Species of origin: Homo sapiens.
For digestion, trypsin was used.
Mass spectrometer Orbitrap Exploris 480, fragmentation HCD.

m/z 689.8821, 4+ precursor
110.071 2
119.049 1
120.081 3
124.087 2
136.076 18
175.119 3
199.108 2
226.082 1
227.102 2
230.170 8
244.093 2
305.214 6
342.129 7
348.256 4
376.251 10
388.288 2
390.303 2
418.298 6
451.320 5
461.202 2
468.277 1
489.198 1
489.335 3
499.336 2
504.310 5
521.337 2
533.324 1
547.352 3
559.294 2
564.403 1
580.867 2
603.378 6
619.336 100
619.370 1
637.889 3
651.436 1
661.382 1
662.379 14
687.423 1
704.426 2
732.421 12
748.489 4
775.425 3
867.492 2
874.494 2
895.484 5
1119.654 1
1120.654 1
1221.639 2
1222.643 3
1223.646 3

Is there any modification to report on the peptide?
The answer is yes: a TMTpro tag on the N-terminus, a TMTpro tag on K14 and a TMTpro tag on K15.

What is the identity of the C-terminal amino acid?
Lysine (K)

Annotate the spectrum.
y_1+ +K[TMTpro] at 451.32, y_3++ +NK[TMTpro] at 499.34, y_4++ +Y at 580.87, y_5++ +N at 637.89, y_6++ +V at 687.42, b_1+ +[TMTpro]-I at 418.30, b_2+ +A at 489.34, b_3+ +N at 603.38, b_4+ +E at 732.42, b_5+ +Y at 895.48, a_1+ at 390.30, a_4+ at 704.43, a_5+ at 867.49, int PED at 342.13, int PEDF at 489.20, Imm-F at 120.08, Imm-Y at 136.08, tag ion at 305.21

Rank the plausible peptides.
[TMTpro]-IANEYPEDFVNYNK[TMTpro]K[TMTpro] [almost certain]
Probably mixed in: [TMTpro]-LDQNVNEAMPSLK[TMTpro] [z=3] - b_2+ at 533.32, y_2+ at 564.40, y_3+ at 651.44, b_3+ at 661.38, y_4+ at 748.49, b_4+ at 775.43, b_5+ at 874.49